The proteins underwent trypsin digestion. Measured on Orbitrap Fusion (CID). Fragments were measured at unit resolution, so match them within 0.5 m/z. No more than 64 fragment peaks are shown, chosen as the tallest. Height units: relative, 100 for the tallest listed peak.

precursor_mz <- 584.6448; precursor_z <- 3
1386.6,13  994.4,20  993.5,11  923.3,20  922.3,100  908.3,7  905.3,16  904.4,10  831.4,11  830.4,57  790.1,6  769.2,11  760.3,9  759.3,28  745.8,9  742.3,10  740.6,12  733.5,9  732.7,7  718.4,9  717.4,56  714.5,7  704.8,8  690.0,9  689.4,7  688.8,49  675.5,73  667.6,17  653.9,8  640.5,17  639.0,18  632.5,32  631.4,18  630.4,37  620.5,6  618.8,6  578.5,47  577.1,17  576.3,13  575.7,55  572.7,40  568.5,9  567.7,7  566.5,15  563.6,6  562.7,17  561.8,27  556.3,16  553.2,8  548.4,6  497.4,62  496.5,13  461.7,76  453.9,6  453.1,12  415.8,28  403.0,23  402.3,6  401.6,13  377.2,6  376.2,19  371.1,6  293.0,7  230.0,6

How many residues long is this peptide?
12 residues long.

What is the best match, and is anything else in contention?
[TMT6plex]-VIC[Carbamidomethyl]DIYENLDLR
P(correct): 0.99

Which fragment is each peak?
403.0 → y3
630.4 → y5
759.3 → y6
922.3 → y7
461.7 → y7^2
575.7 → y9^2
717.4 → b4
830.4 → b5
415.8 → b5^2
993.5 → b6
497.4 → b6^2
561.8 → b7^2
618.8 → b8^2
675.5 → b9^2
732.7 → b10^2
742.3 → y6-NH3
371.1 → y6-H2O^2
904.4 → y7-H2O
689.4 → a4
578.5 → parent-H2O^3
631.4 → y5 M+1
718.4 → b4 M+1
760.3 → y6 M+1
831.4 → b5 M+1
923.3 → y7 M+1

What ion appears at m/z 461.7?
The ion at m/z 461.7 is y7^2, corresponding to the last 7 residues (YENLDLR), charge 2+.